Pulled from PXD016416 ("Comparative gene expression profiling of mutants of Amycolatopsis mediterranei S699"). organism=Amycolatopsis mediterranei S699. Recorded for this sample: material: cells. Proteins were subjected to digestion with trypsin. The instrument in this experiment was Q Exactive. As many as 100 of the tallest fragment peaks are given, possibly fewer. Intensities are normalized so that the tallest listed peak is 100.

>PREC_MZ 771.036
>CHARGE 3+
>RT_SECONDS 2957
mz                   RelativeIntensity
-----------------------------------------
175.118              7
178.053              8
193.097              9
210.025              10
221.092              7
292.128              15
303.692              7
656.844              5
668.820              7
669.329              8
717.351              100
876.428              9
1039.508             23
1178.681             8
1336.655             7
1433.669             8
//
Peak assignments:
175.118,y1
1039.508,y9
1336.655,y12
668.820,y12++
717.351,y13++
221.092,b2
292.128,b3
193.097,a2
Shortlist:
* GYAYFLYPPEAPLTETAHDR (confidence 90%)
Molecular formula: C108H151N25O32; Protein: Transcription-repair-coupling factor (mfd, A0A9R0P5Z1); Measured neutral mass: 2310.086 Da; Stretches of unproven order: G1-Y2, Y4-Y7, P9-A11, P12-D19